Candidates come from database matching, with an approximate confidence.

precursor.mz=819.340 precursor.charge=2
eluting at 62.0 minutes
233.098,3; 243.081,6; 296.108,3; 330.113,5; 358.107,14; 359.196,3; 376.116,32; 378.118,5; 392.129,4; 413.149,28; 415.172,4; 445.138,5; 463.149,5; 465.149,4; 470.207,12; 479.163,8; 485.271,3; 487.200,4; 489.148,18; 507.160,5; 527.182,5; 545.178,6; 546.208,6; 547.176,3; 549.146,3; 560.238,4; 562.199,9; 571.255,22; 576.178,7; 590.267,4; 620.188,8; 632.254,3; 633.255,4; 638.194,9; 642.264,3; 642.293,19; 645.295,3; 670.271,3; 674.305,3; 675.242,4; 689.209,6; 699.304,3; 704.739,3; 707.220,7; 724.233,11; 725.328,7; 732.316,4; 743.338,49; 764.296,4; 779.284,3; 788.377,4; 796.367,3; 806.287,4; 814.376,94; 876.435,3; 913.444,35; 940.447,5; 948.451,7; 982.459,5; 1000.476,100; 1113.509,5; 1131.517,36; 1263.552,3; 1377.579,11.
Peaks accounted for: y3 470.21, y4 571.26, y5 642.29, y6 743.34, y7 814.38, y8 913.44, y9 1000.48, y10 1131.52, y12 1377.58, b3 376.12, b4 507.16, b5 638.19, y6-H2O 725.33, y7-H2O 796.37, y9-H2O 982.46, y10-H2O 1113.51, b2-H2O 243.08, b3-H2O 358.11, b4-H2O 489.15, b5-H2O 620.19, b6-H2O 707.22, b7-H2O 806.29, a2 233.10, a4 479.16, int MDM 378.12, int DMMS 465.15
Putative peptide: EMDMMSVATATC(+57.02)YK [very high, 99%]
Modified residues: carbamidomethylation on C12
Calculated monoisotopic mass: 1636.6605 Da
Explained intensity: 74%
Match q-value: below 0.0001
Protein: trypsin (cfi, A0A8D0DBK5)
Protein positions: 234-247
Order taken from the database: E1-M2, C12-K14

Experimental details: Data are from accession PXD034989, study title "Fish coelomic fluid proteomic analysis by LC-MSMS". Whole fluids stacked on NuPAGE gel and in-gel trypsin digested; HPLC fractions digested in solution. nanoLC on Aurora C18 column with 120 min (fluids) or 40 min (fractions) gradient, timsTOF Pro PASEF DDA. Cleavage enzyme: trypsin. Spectrometer: timsTOF Pro.